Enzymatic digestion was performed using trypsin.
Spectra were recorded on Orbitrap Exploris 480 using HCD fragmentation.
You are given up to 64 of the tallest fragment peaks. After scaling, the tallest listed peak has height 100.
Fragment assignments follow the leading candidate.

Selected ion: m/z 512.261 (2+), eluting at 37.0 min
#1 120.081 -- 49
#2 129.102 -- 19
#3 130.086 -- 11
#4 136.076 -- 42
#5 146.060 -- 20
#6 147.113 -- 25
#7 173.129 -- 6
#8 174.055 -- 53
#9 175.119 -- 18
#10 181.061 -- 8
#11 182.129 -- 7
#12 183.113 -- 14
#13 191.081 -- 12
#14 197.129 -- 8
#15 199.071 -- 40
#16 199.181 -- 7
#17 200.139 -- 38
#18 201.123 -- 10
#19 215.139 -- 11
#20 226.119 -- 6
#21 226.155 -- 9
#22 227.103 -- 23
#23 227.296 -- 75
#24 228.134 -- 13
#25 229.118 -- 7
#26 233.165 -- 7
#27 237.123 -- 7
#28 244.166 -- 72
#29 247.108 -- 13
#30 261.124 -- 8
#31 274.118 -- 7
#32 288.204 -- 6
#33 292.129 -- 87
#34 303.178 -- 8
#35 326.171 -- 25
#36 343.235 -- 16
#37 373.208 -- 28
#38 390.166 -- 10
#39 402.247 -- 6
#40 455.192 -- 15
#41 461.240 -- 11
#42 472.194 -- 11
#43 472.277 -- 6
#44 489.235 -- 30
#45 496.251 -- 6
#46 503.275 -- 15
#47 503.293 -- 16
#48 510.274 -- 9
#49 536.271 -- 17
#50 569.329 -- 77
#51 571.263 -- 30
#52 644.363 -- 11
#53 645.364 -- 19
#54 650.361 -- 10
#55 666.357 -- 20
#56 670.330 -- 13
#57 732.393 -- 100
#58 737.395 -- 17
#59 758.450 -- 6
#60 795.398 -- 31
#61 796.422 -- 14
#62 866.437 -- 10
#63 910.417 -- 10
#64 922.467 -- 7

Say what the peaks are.
147.11 [y1], 244.17 [y2], 343.24 [y3], 472.28 [y4], 569.33 [y5], 732.39 [y6], 922.47 [y7], 292.13 [b2], 455.19 [b3], 129.10 [y1-H2O], 130.09 [y1-NH3], 226.16 [y2-H2O], 274.12 [b2-H2O], 326.17 [PEV internal], 390.17 [YPE internal], 489.24 [YPEV internal], 136.08 [imm Y]

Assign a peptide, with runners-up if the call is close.
TW(kyn)YPEVPK (0.90)

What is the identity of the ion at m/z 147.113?
m/z 147.113 is due to y1, that is, the last residue (K), charge 1+.

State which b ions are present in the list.
b2 and b3.

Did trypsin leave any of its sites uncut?
Missed cleavages: none.